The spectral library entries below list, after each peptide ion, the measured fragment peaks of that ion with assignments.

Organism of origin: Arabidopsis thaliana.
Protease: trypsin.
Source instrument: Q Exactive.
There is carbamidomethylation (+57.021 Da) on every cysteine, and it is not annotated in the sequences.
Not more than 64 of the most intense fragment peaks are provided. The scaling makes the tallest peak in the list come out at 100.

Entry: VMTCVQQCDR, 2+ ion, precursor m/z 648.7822
129.103 5
133.044 7 imm C(cam)
155.104 2
155.119 66
160.080 2
175.120 31 y1
183.114 2
203.122 64 a2
205.102 2 internal MT-CO
215.086 2 internal MT-H2O
227.050 5
231.118 29 b2
232.112 12 internal CV-CO
233.097 5 internal MT
234.093 7 internal TC-CO
244.077 3 internal TC-H2O
252.136 2
260.108 6 internal CV
262.088 27 internal TC
270.147 9
290.146 6 y2
314.157 2 b3-H2O
331.180 4
332.166 7 b3
343.146 3 internal TCV-H2O
359.242 2
361.155 9 internal TCV
375.118 5 internal MTC-H2O
383.177 2
388.166 2 internal CVQ
393.129 3 internal MTC
401.187 5
446.191 2
450.179 21 y3
474.186 5 b4-H2O
483.203 2 y7++
492.192 2 b4
525.222 2
533.727 5 y8++
560.226 3 y4-H2O
561.214 7 y4-NH3
578.239 35 y4
585.206 2
585.302 30
590.241 9 y9-H2O++
639.771 2 parent-H2O++
671.260 2
672.256 2
688.291 10 y5-H2O
689.271 22 y5-NH3
706.298 76 y5
788.347 4 y6-NH3
805.367 60 y6
948.364 2 y7-NH3
965.398 51 y7
975.455 2
1022.426 3
1048.438 2 y8-H2O
1049.433 5
1066.446 100 y8
1068.438 12
1076.426 5
1197.477 11 y9
1199.489 4
Probability correct: 99%

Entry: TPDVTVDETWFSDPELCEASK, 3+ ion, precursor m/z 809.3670
120.082 100 imm F
129.103 22 y1-H2O
130.066 20
130.087 11 y1-NH3
136.076 41
144.082 93
147.113 15 y1
159.092 71 imm W
171.093 20
175.120 20
182.061 12
183.150 11
187.088 9
199.109 9 b2
201.124 12
211.146 10
213.088 11
215.140 10
227.104 14
233.165 15
234.145 10 y2
249.161 20
261.161 10
268.167 10
312.157 11 internal PDV
413.205 12 b4
442.159 16
454.153 10
460.170 11
464.255 11
467.223 31 y8++
509.272 10
521.275 20
522.306 10
537.219 15
557.327 9
594.258 25 y5
608.347 12
707.342 20 y6
728.344 11 b7
807.445 9
836.382 14 y7
839.380 9 b8-H2O
857.390 11 b8
876.978 21
877.485 26
897.414 38
916.991 9
925.509 71
933.440 81 y8
940.433 19 b9-H2O
958.433 13 b9
977.559 20
978.543 10
1010.498 10
1048.469 13 y9
1105.605 22
1126.521 12 b10-H2O
1135.497 24 y10
1142.503 9
1241.587 13
1242.648 29
1282.574 12 y11
1342.718 10
Probability correct: 99%